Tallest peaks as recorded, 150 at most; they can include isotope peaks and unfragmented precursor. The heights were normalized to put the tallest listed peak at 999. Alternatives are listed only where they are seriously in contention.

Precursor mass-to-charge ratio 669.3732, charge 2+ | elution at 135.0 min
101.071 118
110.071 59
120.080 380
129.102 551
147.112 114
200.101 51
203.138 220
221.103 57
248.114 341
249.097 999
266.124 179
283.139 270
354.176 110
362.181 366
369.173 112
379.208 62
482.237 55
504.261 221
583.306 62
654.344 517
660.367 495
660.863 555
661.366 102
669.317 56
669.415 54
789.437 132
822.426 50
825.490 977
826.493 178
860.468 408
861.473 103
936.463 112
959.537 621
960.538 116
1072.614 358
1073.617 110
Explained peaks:
249.097 → b2-NH3
959.537 → y9
660.863 → precursor-NH3²⁺
129.102 → y1-H2O
660.367 → precursor-H2O²⁺
860.468 → y8
362.181 → b3-NH3
1072.614 → y10
248.114 → b2-H2O
266.124 → b2
789.437 → y7
101.071 → a1
960.538 → y9+i
147.112 → y1
1073.617 → y10+i
861.473 → y8+i
661.366 → precursor-NH3²⁺+i
379.208 → b3
110.071 → imm H
Ranked matches:
1. QHIVAALEESLK 0.90
PTMs: none | Molecular formula: C59H100N16O19 | Explained intensity: 62% | Protein match: Protein tas (tas, Q88N98) | Location: 108-119 | Measured neutral mass: 1336.732 Da | Residues whose order the peaks leave open: Q1-H2, A6-L11

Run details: Biological source: Pseudomonas putida KT2440. Sample details: strain: PaW85 (KT2440 isogenic); material: whole cells; genotype: rluA deletion; medium: M9 glucose + casamino acids; time: mid-log phase. Protease: trypsin. These spectra were measured on LTQ Orbitrap XL.